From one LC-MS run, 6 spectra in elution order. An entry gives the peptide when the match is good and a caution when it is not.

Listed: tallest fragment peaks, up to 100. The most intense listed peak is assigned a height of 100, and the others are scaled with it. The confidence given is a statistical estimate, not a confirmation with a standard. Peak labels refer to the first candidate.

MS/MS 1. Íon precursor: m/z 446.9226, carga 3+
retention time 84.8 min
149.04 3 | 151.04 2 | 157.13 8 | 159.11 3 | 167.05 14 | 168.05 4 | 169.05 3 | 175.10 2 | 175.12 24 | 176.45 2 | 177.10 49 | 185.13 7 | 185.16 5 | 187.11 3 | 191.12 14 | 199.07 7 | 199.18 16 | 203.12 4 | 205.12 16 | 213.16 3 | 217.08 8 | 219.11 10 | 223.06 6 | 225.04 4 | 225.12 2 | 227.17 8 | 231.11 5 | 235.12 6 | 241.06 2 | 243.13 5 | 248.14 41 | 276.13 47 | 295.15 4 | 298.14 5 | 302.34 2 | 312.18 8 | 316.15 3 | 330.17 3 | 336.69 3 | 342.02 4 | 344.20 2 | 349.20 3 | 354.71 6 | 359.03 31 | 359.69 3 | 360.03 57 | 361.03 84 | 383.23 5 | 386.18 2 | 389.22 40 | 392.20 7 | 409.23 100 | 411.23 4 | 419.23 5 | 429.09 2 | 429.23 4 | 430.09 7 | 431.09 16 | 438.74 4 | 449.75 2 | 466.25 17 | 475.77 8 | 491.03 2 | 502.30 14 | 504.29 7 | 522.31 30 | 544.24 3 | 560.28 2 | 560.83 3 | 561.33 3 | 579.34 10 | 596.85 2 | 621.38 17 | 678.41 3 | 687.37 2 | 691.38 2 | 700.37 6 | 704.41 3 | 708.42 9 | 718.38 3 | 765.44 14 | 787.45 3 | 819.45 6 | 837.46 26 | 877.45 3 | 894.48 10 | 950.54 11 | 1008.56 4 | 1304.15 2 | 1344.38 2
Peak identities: {"internal-AI-CO": 157.13, "internal-SV-CO": 159.11, "y1": 175.12, "a1": 177.10, "internal-AI": 185.13, "internal-VL-CO": 185.16, "internal-SV": 187.11, "internal-ES-H2O": 199.07, "internal-IL-CO": 199.18, "y3++": 205.12, "internal-VL": 213.16, "internal-ES": 217.08, "internal-LE-H2O": 225.12, "internal-IL": 227.17, "internal-PH": 235.12, "internal-LE": 243.13, "a2": 248.14, "b2": 276.13, "y2-NH3": 295.15, "internal-ESV-H2O": 298.14, "y2": 312.18, "internal-ESV": 316.15, "internal-LES": 330.17, "y6++": 354.71, "b3": 389.22, "y3-NH3": 392.20, "y3": 409.23, "y7++": 419.23, "internal-LESV": 429.23, "y8++": 475.77, "b4": 502.30, "y4": 522.31, "y5": 621.38, "y6-NH3": 691.38, "b6-H2O": 700.37, "y6": 708.42, "b6": 718.38, "y7-H2O": 819.45, "y7": 837.46, "y8": 950.54}
Top candidate: (cam)-FAILESVLPHR (prob. 70%)
Precursor neutral mass: 1337.746 Da

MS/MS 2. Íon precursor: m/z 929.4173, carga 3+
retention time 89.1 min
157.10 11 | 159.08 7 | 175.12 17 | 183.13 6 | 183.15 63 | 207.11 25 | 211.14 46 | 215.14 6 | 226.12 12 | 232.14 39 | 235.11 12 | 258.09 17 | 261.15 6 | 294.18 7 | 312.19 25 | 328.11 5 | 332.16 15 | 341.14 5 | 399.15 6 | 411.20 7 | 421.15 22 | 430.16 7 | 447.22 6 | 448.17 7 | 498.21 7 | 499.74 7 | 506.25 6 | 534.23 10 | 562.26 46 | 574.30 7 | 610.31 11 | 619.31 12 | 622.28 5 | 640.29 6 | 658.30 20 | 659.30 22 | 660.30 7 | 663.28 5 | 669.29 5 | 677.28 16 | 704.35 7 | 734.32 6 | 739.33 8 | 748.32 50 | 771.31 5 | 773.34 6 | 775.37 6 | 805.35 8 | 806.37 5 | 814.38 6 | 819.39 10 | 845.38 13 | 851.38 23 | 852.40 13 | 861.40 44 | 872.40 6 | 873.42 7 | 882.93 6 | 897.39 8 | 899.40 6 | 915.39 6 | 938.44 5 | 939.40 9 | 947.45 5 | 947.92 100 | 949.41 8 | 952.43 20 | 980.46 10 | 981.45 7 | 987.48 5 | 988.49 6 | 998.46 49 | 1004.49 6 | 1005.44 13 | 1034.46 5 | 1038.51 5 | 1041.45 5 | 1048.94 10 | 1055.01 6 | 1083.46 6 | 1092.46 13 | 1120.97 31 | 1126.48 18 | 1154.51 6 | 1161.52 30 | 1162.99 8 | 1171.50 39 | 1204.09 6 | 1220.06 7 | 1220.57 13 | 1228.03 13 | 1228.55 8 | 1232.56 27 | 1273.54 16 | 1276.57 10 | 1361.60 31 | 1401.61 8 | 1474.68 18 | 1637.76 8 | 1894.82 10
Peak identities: {"internal-TG": 159.08, "y1": 175.12, "internal-PL-CO": 183.15, "a2": 207.11, "internal-PL": 211.14, "internal-LT": 215.14, "y2": 232.14, "b2": 235.11, "internal-PC(cam)": 258.09, "internal-PLT": 312.19, "b3": 332.16, "internal-PC(cam)Y": 421.15, "y9++": 499.74, "internal-PC(cam)YI": 534.23, "y5": 562.26, "internal-PC(cam)YIE": 663.28, "y6": 677.28, "internal-PC(cam)YIEA": 734.32, "y7": 748.32, "y14++": 819.39, "y23+++": 851.38, "y8": 861.40, "y15++": 899.40, "y16-NH3++": 939.40, "y16++": 947.92, "y9-H2O": 980.46, "y9-NH3": 981.45, "y9": 998.46, "y17++": 1005.44, "y18++": 1048.94, "y19-H2O++": 1083.46, "y19++": 1092.46, "y20++": 1120.97, "b21-H2O++": 1154.51, "y10": 1161.52, "y21-NH3++": 1162.99, "y21++": 1171.50, "y22++": 1228.03, "y11": 1232.56, "y23++": 1276.57, "y12": 1361.60, "y13": 1474.68, "y14": 1637.76, "y16": 1894.82}
Top candidate: AYPLTGSSDPC(cam)YIEAYHLADTNDGR (prob. 99%)
Monoisotopic mass: 2785.2290 Da
Cleavages seen: 21 of 24
Precursor neutral mass: 2785.230 Da
Order taken from the database: A1-Y2, T21-D23

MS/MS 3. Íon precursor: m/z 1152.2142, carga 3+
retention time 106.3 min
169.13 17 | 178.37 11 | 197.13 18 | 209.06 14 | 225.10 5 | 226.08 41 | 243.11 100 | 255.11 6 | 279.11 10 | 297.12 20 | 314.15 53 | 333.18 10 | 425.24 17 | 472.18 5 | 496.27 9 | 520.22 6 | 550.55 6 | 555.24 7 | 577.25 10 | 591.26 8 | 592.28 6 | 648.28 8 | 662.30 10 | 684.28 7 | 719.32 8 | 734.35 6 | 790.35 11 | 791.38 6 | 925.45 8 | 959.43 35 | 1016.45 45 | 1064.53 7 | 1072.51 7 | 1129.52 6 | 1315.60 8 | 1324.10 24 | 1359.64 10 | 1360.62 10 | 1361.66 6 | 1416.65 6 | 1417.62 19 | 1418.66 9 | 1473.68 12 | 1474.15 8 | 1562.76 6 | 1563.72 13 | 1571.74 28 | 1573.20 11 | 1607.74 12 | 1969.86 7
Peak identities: {"internal-PV-CO": 169.13, "internal-PV": 197.13, "b2-H2O": 225.10, "b2-NH3": 226.08, "b2": 243.11, "b3-NH3": 297.12, "b3": 314.15, "y2": 333.18, "internal-PVLD": 425.24, "internal-PVLDA": 496.27, "internal-PEAAAD": 555.24, "y4": 577.25, "y5": 648.28, "y6": 719.32, "y7": 790.35, "y9": 1016.45, "y10": 1129.52, "b27-H2O++": 1359.64, "y27++": 1416.65, "y13": 1417.62, "y30-NH3++": 1562.76}
Top candidate: NQAPVLDAPFANHLGNGYSASSNLPEAAADEE(cam)K (prob. 30%)
Precursor neutral mass: 3453.621 Da

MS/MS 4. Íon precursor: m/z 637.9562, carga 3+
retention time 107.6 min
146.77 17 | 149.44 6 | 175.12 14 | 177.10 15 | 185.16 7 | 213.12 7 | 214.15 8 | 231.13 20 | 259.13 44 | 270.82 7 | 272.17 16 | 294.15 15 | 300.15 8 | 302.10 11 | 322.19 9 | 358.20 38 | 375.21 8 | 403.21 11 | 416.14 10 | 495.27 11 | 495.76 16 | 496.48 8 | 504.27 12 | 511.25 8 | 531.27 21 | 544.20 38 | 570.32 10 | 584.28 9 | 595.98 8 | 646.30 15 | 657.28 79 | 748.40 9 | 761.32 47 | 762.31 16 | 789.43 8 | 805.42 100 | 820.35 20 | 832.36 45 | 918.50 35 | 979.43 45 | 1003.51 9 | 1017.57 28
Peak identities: {"y1": 175.12, "y2": 272.17, "b2": 302.10, "b3": 416.14, "y4": 531.27, "b4": 544.20, "y5": 646.30, "b5": 657.28, "y6": 761.32, "b6": 820.35, "y7": 832.36, "y8": 979.43}
Top candidate: (cam)-DENQLYIFADDC(cam)VPR (prob. 55%) or DE(cam)NQLYIFADDC(cam)VPR (prob. 15%) or D(cam)ENQLYIFADDC(cam)VPR (prob. 5%)
The site of the modification is ambiguous.
Precursor neutral mass: 1910.847 Da

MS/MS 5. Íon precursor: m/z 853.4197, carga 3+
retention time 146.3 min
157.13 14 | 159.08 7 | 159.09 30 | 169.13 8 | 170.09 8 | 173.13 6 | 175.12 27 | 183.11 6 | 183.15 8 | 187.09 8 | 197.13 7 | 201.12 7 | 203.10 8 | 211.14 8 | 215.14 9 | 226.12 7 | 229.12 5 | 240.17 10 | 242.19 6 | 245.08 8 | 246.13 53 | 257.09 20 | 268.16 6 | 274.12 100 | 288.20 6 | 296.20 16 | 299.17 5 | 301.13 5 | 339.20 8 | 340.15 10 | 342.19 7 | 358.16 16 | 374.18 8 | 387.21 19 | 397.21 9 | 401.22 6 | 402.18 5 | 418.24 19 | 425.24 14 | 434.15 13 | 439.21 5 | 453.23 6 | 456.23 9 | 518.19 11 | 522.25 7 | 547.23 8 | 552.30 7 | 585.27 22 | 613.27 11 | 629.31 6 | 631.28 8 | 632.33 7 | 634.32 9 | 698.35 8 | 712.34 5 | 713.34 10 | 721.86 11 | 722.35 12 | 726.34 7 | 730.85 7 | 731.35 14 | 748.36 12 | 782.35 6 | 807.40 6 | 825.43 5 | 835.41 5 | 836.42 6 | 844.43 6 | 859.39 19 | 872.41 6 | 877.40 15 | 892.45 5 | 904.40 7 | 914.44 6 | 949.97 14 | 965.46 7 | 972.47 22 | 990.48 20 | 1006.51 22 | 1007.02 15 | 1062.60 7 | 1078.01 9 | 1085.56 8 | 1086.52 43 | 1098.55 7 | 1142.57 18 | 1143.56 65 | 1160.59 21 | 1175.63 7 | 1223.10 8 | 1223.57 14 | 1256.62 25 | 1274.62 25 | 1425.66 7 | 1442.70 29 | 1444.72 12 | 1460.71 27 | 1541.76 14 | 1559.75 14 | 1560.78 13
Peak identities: no assignments
Top candidate: unassigned
Precursor neutral mass: 2557.237 Da

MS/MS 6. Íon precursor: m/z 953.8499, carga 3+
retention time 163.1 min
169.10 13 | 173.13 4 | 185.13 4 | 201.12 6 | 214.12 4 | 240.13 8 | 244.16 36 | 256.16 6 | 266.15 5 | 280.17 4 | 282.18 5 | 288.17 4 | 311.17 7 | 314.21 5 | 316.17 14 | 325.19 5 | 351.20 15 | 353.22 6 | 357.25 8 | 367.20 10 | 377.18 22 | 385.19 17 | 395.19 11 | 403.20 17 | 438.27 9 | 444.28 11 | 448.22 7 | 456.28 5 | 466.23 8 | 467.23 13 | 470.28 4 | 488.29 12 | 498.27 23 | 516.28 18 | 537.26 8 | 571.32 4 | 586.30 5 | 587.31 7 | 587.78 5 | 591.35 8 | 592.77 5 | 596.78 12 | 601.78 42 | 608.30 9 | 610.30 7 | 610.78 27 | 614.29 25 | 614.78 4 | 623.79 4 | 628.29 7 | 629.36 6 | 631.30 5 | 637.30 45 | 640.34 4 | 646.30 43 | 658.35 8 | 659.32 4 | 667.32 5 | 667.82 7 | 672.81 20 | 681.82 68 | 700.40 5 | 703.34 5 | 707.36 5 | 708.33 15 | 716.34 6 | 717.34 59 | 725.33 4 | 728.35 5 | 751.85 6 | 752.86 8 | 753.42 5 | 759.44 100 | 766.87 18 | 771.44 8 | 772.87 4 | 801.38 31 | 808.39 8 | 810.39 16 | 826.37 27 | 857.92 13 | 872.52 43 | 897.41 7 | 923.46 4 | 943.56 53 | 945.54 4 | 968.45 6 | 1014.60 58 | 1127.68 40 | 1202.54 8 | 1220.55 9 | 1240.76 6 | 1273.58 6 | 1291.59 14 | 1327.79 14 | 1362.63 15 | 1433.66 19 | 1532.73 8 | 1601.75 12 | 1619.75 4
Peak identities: {"internal-PA": 169.10, "internal-VT-CO": 173.13, "internal-LA": 185.13, "internal-VT": 201.12, "internal-AAA": 214.12, "y2": 244.16, "internal-LAA": 256.16, "internal-ALP": 282.18, "internal-SIL": 314.21, "internal-PAF": 316.17, "internal-AALP": 353.22, "y3": 357.25, "internal-PD(-h2o)VT": 395.19, "internal-PAFS": 403.20, "y4": 444.28, "internal-PD(-h2o)VTA": 466.23, "b4": 467.23, "internal-PAFSL": 516.28, "internal-PD(-h2o)VTAA": 537.26, "a5": 586.30, "y5": 591.35, "b11-H2O++": 601.78, "b11++": 610.78, "b5": 614.29, "b12-H2O++": 637.30, "b12++": 646.30, "b13-H2O++": 672.81, "b13++": 681.82, "b14-H2O++": 708.33, "b14++": 717.34, "y7": 759.44, "b15++": 766.87, "b16-H2O++": 801.38, "b16++": 810.39, "b7": 826.37, "b17-H2O++": 857.92, "y8": 872.52, "y9": 943.56, "y10": 1014.60, "y11": 1127.68, "b11-H2O": 1202.54, "b11": 1220.55, "y12": 1240.76, "b12-H2O": 1273.58, "b12": 1291.59, "y13": 1327.79, "b13": 1362.63, "b14": 1433.66, "b15": 1532.73, "b16-H2O": 1601.75}
Top candidate: TDLHFPDPD(-h2o)VTAAAVSILAALPAFSLPK (prob. 60%) or TDLHFPDPDVT(-h2o)AAAVSILAALPAFSLPK (prob. 25%)
The site of the modification is ambiguous.
Precursor neutral mass: 2858.528 Da

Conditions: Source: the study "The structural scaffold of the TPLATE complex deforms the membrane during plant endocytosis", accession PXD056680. The analysed material came from Arabidopsis thaliana. The study determines the structure and flexibility of the plant TPLATE endocytic complex by integrative structural approaches including crosslinking mass spectrometry. Digestion: trypsin.